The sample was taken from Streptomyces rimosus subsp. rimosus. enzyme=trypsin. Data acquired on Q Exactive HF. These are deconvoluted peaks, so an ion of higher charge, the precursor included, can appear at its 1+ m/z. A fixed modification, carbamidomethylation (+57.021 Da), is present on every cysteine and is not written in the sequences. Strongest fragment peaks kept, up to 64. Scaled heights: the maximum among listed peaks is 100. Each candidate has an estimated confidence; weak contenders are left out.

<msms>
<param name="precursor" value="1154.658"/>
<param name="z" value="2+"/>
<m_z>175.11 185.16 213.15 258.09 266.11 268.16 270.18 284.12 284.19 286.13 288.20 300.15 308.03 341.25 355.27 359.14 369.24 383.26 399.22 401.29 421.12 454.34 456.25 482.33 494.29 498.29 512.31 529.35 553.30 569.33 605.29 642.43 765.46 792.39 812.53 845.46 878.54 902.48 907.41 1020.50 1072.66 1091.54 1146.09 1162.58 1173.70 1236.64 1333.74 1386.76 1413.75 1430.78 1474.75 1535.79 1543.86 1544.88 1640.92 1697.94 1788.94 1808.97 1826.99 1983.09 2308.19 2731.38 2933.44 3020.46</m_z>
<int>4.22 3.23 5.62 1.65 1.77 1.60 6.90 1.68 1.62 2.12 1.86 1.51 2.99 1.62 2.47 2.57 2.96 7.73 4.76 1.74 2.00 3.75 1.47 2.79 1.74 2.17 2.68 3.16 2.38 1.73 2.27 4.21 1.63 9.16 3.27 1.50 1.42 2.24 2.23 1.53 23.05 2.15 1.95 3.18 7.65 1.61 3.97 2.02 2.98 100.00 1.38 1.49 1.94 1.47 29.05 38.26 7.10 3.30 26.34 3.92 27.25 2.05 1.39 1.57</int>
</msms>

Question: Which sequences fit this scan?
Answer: LVLGVEGPLPCTPYGIIQLLR 99%

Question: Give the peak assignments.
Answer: 1430.78 y12; 1697.94 y15; 1640.92 y14; 1826.99 y16; 1072.66 y9; 383.26 b4; 1173.70 y10; 399.22 internal-LGVE; 642.43 y5; 1333.74 b13; 1983.09 y18; 454.34 a5; 1808.97 y16-H2O; 812.53 y7; 529.35 y4; 1413.75 y12-NH3; 482.33 b5; 359.14 internal-PCT; 355.27 a4; 1543.86 y13; 401.29 y3; 284.12 internal-EGP; 258.09 internal-PC; 765.46 b8; 1535.79 b15-H2O; 878.54 b9

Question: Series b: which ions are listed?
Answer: b4, b5, b8, b9 and b13.

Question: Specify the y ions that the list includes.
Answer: y3, y4, y5, y7, y9, y10, y12, y13, y14, y15, y16 and y18.

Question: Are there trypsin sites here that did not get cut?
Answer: None were missed.